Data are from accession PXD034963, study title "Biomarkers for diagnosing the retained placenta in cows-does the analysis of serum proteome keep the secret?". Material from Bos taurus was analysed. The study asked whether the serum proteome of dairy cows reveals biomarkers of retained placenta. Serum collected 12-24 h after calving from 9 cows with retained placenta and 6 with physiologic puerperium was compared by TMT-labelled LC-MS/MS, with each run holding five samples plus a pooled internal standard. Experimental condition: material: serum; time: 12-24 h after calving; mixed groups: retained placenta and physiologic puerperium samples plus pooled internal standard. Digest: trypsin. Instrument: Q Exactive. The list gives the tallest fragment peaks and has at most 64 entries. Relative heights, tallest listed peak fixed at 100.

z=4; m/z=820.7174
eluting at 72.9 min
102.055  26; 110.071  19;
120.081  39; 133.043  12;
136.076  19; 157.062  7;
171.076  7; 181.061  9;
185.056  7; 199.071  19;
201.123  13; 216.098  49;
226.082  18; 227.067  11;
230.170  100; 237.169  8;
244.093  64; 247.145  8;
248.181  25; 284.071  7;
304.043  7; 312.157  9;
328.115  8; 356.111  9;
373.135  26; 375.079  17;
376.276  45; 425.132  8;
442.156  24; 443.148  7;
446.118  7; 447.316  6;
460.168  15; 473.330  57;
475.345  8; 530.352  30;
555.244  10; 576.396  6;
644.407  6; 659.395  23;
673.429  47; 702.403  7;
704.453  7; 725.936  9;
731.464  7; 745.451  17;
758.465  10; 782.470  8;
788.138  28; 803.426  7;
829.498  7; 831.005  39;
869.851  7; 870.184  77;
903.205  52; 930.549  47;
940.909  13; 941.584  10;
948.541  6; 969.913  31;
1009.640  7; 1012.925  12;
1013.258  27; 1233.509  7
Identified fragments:
| m/z | ion |
|---|---|
| 376.276 | y1 +K(tmt) |
| 475.345 | y2 +V |
| 576.396 | y3 +T |
| 704.453 | y4 +Q |
| 930.549 | y6 +PE |
| 644.407 | y7++ +K(tmt) |
| 725.936 | y8++ +Y |
| 831.005 | y10++ +PI |
| 1009.640 | y11++ +K(tmt) |
| 673.429 | y11+++ |
| 745.451 | y13+++ +TD |
| 788.138 | y14+++ +Q |
| 870.184 | y16+++ +FV |
| 903.205 | y17+++ +V |
| 940.909 | y18+++ +L |
| 969.913 | y19+++ +S |
| 1012.925 | y20+++ +E |
| 244.093 | b2 +NE |
| 373.135 | b3 +E |
| 460.168 | b4 +S |
| 226.082 | b2-H2O |
| 227.067 | b2-NH3 |
| 356.111 | b3-NH3 |
| 442.156 | b4-H2O |
| 555.244 | b5-H2O |
| 216.098 | a2 |
| 201.123 | int SL |
| 247.145 | int VF |
| 702.403 | int QTDK(tmt) |
| 731.464 | int K(tmt)PIY |
| 102.055 | imm. E |
| 120.081 | imm. F |
| 136.076 | imm. Y |
| 230.170 | tag ion |
| 1013.258 | y20+++ iso1 |
Proposed peptide: NEESLVFVQTDK(tmt)PIYK(tmt)PEQTVK(tmt)
How sure: 99%
Modified residues: a TMT 6/10/11-plex tag on K12, a TMT 6/10/11-plex tag on K16 and a TMT 6/10/11-plex tag on K22; Chemical formula: C141[13C]12H246N31[15N]3O44; Monoisotopic mass: 3278.8371 Da; Intensity explained: 72%; Bonds covered: 16 of 21; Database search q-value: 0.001; From protein: Alpha-2-macroglobulin (A2M, Q7SIH1); Protein positions: 124-145; Taxon: Bos taurus; Stretches of unproven order: N1-E2, F7-V8, T10-D11, P13-I14, P17-E18